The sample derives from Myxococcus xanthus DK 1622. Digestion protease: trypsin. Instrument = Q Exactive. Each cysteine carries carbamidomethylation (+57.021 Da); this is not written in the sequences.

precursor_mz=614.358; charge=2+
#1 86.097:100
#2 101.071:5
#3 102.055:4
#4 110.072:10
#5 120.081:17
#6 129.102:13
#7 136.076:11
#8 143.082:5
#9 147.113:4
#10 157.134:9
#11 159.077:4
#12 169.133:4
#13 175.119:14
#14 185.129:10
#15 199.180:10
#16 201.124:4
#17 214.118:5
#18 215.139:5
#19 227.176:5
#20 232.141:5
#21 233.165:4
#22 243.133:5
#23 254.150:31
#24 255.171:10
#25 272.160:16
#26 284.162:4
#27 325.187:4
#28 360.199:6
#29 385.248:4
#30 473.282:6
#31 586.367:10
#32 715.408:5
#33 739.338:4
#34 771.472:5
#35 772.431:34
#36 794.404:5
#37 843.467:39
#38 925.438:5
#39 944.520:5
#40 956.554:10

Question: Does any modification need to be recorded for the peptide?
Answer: No, there is none to report.

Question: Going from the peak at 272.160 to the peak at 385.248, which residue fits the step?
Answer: The separation is 113.088, consistent with leucine or isoleucine (L/I) at residue mass 113.084.

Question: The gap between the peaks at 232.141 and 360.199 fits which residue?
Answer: The observed gap, 128.058, agrees with the residue mass of glutamine (Q), 128.059.

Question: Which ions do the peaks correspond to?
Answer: 175.119 (y1 +R); 232.141 (y2 +G); 360.199 (y3 +Q); 473.282 (y4 +L); 586.367 (y5 +L); 715.408 (y6 +E); 772.431 (y7 +G); 843.467 (y8 +A); 956.554 (y9 +L); 159.077 (b2 +AS); 272.160 (b3 +L); 385.248 (b4 +L); 254.150 (b3-18); 157.134 (int LA-28); 185.129 (int LA); 199.180 (int LL-28); 201.124 (int SL); 215.139 (int EL-28); 227.176 (int LL); 243.133 (int EL); 86.097 (imm. L/I); 101.071 (imm. Q); 102.055 (imm. E)

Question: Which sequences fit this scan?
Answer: ASLLAGELLQGR
Posterior probability: 99%

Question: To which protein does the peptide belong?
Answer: Lipoprotein (MXAN_2563, Q1D991), residues 502 to 513.

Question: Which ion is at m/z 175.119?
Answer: The identity of the m/z 175.119 peak is y1: the last residue (R), charge 1+.